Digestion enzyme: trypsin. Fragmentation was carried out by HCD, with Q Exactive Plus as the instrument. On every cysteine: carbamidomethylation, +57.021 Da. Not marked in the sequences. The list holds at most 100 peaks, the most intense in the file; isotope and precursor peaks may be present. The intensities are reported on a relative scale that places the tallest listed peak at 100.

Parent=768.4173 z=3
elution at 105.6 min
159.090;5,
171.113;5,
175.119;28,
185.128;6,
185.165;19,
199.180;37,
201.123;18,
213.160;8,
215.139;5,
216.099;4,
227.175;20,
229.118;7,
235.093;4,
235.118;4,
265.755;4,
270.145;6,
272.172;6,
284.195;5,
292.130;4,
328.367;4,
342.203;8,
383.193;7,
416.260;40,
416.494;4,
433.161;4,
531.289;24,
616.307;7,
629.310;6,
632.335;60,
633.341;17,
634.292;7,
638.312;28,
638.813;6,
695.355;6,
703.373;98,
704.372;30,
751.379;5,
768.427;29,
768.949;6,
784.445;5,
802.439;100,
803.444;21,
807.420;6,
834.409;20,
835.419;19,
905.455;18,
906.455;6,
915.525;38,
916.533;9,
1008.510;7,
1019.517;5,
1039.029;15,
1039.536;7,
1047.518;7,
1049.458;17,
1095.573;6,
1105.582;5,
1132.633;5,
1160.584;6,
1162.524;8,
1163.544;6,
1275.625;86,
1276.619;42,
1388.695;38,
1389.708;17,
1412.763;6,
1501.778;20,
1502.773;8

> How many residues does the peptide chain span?
Its length is 21 residues.

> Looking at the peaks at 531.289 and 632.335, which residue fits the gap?
The spacing comes out at 101.046. That corresponds to threonine (T), residue mass 101.048.

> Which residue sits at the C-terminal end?
Arginine (R)

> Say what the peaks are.
- int VA, 171.113
- y1, 175.119
- int LV-CO, 185.165
- a2, 199.180
- int LD-CO, 201.123
- int LV, 213.160
- b2, 227.175
- int LD, 229.118
- int LVA, 284.195
- b3, 342.203
- y4, 416.260
- y5, 531.289
- b11-H2O++, 629.310
- y6, 632.335
- y6 iso1, 633.341
- b11++, 638.312
- b11++ iso1, 638.813
- y7, 703.373
- y7 iso1, 704.372
- y8, 802.439
- y8 iso1, 803.444
- y9, 915.525
- y9 iso1, 916.533
- a9, 1019.517
- y19++, 1039.029
- y19++ iso1, 1039.536
- b9, 1047.518
- y20++, 1095.573
- b10, 1160.584
- b11, 1275.625
- b11 iso1, 1276.619
- b12, 1388.695
- b12 iso1, 1389.708
- b13, 1501.778
- b13 iso1, 1502.773

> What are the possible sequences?
ILDEFTRGDLDILVATDVAAR
Estimated probability: 0.90
Close rivals: none in contention